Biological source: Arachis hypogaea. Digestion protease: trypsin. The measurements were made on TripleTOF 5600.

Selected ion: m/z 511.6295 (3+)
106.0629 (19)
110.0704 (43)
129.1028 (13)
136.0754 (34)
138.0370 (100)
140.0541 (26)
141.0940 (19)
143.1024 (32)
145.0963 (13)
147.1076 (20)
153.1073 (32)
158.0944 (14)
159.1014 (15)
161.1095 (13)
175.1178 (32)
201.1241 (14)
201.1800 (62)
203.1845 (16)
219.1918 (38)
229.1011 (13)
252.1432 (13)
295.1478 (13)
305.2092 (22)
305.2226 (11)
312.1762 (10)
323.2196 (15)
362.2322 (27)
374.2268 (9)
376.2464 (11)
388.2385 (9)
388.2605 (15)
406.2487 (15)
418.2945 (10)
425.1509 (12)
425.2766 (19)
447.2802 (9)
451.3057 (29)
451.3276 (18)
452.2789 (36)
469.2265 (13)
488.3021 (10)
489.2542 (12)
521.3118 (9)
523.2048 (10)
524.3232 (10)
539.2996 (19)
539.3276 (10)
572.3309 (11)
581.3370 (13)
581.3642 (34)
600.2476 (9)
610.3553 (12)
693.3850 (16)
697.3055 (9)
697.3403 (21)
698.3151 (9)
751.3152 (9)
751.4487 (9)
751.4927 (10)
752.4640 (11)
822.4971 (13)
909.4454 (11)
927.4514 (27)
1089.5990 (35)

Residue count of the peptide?
A total of 12 residues.

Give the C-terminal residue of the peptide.
Residue: arginine (R).

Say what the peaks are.
110.0704 (H immonium); 158.0944 (y1-NH3); 175.1178 (y1); 295.1478 (y2-NH3); 305.2092 (tag ion); 312.1762 (y2); 452.2789 (b1); 521.3118 (b2-H2O); 524.3232 (y4); 539.2996 (b2); 610.3553 (b3); 693.3850 (b4-H2O); 751.4487 (y7); 822.4971 (y8)

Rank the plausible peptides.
{"(+304.21)-FSATAGLGVIHR": 0.99}